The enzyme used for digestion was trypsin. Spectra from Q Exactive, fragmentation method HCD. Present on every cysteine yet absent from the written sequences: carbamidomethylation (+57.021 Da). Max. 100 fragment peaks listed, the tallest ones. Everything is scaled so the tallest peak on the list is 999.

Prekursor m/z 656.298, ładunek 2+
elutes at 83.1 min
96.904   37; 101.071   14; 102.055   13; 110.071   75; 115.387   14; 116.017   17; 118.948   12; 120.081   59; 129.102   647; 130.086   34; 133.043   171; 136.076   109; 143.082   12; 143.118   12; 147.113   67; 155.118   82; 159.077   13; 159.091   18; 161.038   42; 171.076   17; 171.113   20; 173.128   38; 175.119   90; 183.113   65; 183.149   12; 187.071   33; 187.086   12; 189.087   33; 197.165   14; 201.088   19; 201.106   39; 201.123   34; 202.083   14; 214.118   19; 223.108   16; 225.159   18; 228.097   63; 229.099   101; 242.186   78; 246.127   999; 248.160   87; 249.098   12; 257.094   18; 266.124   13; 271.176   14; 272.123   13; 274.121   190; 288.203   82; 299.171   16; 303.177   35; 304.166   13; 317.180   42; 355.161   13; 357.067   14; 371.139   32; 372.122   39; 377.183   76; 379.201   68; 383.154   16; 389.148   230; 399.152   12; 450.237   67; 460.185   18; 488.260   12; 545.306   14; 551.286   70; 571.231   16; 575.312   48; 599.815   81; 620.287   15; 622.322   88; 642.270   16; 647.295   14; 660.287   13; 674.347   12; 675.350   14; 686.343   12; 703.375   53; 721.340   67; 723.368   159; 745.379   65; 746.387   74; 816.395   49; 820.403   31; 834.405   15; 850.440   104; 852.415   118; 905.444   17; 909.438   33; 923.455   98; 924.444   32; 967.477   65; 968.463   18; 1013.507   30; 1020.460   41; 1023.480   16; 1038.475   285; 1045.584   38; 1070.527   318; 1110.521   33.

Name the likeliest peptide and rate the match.
CLDAETATAMTK [secure]

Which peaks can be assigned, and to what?
102.055	imm. E
129.102	y1-H2O
130.086	y1-NH3
133.043	a1
147.113	y1
159.077	int(DA-CO)
187.071	int(DA)
201.088	int(AE)
246.127	a2
248.160	y2
274.121	b2
371.139	b3-H2O
379.201	y3
389.148	b3
450.237	y4
460.185	b4
551.286	y5
622.322	y6
647.295	parent-H2O²⁺
723.368	y7
834.405	y8-H2O
852.415	y8
905.444	y9-H2O
923.455	y9
1020.460	y10-H2O
1038.475	y10
Likely interfering peptide: LKGYFQTGELR (2+), giving y1 175.119, b2 242.186, y2 288.203, y5 575.312, y6 703.375, y7 850.440, y8 1013.507, y9 1070.527